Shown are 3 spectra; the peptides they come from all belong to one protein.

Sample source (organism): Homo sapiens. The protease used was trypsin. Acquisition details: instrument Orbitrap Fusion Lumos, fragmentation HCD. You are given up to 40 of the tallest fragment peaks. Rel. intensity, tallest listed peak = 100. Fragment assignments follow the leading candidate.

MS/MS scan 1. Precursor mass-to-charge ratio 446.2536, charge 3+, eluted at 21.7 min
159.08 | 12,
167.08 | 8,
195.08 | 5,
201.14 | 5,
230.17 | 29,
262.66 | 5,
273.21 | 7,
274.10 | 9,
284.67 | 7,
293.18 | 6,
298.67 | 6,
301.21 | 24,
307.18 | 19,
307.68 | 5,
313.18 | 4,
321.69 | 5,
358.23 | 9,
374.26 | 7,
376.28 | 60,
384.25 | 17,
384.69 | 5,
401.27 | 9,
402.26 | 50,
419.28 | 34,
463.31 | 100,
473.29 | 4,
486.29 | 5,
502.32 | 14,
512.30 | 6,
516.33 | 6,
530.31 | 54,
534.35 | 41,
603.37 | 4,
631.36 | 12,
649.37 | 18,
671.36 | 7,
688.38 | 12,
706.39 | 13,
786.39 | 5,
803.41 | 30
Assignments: 376.28 [y1 +K[TMT6plex]], 463.31 [y2 +S], 534.35 [y3 +A], 649.37 [y4 +D], 706.39 [y5 +G], 301.21 [b1 +[TMT6plex]-A], 402.26 [b2 +T], 530.31 [b3 +Q], 631.36 [b4 +T], 688.38 [b5 +G], 803.41 [b6 +D], 516.33 [y3-H2O], 384.25 [b2-H2O], 512.30 [b3-H2O], 671.36 [b5-NH3], 786.39 [b6-NH3], 273.21 [a1], 374.26 [a2], 502.32 [a3], 603.37 [a4], 159.08 [int(TG)], 274.10 [int(TGD)], 230.17 [intact tag]
Best candidate: [TMT6plex]-ATQTGDASK[TMT6plex] - 99%

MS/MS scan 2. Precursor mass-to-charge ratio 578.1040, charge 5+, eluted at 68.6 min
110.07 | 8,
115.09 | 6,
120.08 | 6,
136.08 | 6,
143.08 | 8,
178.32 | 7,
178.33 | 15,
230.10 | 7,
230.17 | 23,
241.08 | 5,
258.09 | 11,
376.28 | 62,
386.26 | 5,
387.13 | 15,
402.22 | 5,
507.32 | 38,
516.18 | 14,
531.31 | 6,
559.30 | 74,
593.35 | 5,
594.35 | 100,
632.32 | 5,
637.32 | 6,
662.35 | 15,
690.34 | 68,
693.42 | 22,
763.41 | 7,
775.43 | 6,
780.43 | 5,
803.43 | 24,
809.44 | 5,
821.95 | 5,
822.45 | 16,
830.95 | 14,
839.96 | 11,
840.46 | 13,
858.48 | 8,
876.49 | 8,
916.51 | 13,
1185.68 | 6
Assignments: 376.28 [y1 +K[TMT6plex]], 507.32 [y2 +M], 594.35 [y3 +S], 693.42 [y4 +V], 822.45 [y5 +E], 559.30 [b4], 690.34 [b5 +M], 803.43 [b6 +L], 916.51 [b7 +L], 1185.68 [b10 +IGV], 839.96 [b15^2], 780.43 [b14-H2O^2], 830.95 [b15-H2O^2], 531.31 [a4], 662.35 [a5], 775.43 [a6], 230.10 [int(PC[Carbamidomethyl]-CO)], 258.09 [int(PC[Carbamidomethyl])], 387.13 [int(PC[Carbamidomethyl]E)], 516.18 [int(PC[Carbamidomethyl]EE)], 110.07 [imm. H], 230.17 [intact tag], 840.46 [b15^2 isotope]
Best candidate: [TMT6plex]-AGSNMLLIGVHGPTTPC[Carbamidomethyl]EEVSMK[TMT6plex] - 99%

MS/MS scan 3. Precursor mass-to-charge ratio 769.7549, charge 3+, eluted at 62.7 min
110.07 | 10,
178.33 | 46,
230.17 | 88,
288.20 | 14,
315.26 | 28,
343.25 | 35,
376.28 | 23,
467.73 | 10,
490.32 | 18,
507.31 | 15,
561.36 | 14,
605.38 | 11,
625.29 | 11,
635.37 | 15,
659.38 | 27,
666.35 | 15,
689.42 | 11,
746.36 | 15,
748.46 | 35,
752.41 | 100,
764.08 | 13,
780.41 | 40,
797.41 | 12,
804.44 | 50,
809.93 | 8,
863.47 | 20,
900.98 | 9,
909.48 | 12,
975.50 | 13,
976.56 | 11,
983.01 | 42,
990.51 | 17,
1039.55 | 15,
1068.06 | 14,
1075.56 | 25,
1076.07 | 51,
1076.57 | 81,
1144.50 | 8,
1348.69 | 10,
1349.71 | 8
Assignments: 376.28 [y1 +K[TMT6plex]], 507.31 [y2 +M], 635.37 [y3 +Q], 748.46 [y4 +I], 976.56 [y6 +ID], 659.38 [y9^2 +GQR], 752.41 [y11^2 +GE], 809.93 [y12^2 +D], 909.48 [y14^2 +AQ], 983.01 [y15^2 +F], 343.25 [b1 +[TMT6plex]-I], 490.32 [b2 +F], 561.36 [b3 +A], 689.42 [b4 +Q], 804.44 [b5 +D], 990.51 [b7 +GE], 666.35 [b10^2 +GQR], 780.41 [b12^2 +ID], 900.98 [b14^2 +IQ], 315.26 [a1], 764.08 [precursor-NH3^3], 230.17 [intact tag]
Best candidate: [TMT6plex]-IFAQDGEGQRIDIQMK[TMT6plex] - 99%

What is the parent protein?
Filamin-B (FLNB, O75369).